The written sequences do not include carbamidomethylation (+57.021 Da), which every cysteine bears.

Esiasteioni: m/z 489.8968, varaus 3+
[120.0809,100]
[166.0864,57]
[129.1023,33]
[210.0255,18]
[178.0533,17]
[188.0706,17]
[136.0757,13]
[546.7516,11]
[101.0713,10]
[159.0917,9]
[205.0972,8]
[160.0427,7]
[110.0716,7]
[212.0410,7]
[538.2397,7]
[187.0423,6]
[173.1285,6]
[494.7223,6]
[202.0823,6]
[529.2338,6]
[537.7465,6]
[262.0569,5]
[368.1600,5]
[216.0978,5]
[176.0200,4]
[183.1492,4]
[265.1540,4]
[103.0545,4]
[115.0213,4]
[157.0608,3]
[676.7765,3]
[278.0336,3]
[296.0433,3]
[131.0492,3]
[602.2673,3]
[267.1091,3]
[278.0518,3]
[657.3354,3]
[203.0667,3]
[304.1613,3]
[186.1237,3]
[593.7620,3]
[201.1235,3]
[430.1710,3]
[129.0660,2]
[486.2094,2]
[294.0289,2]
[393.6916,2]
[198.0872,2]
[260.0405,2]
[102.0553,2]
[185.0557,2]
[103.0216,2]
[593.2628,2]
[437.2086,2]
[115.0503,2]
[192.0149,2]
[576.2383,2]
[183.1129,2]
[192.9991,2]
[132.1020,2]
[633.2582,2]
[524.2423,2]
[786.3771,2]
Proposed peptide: KVEYHESDSQVF
Confidence: 0.99
Alternative assignments: none in contention
Chemical formula: C65H94N16O23
Bond coverage: 7 of 11
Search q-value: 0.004
Peptide ends: one end was not made by the enzyme
Fragment matches:
- y1, 166.0864
- y2, 265.1540
- b5, 657.3354
- b6, 786.3771
- b6++, 393.6916
- b7++, 437.2086
- b8++, 494.7223
- b9++, 538.2397
- b10++, 602.2673
- b8-NH3++, 486.2094
- b9-H2O++, 529.2338
- b10-H2O++, 593.2628
- int(SD-H2O), 185.0557
- int(SQ-H2O), 198.0872
- int(SD), 203.0667
- int(SQ), 216.0978
- int(HE), 267.1091
- int(EYH), 430.1710
- imm Q, 101.0713
- imm E, 102.0553
- imm H, 110.0716
- imm F, 120.0809
- imm Y, 136.0757
- b10-H2O++ iso1, 593.7620

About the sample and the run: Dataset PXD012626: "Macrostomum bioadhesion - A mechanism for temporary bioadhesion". Taxonomy: Macrostomum lignano. Recorded for this sample: strain: DV1; material: adhesive footprints. Protease for the digest: chymotrypsin. For these measurements the instrument was Q Exactive and fragmentation was done by HCD.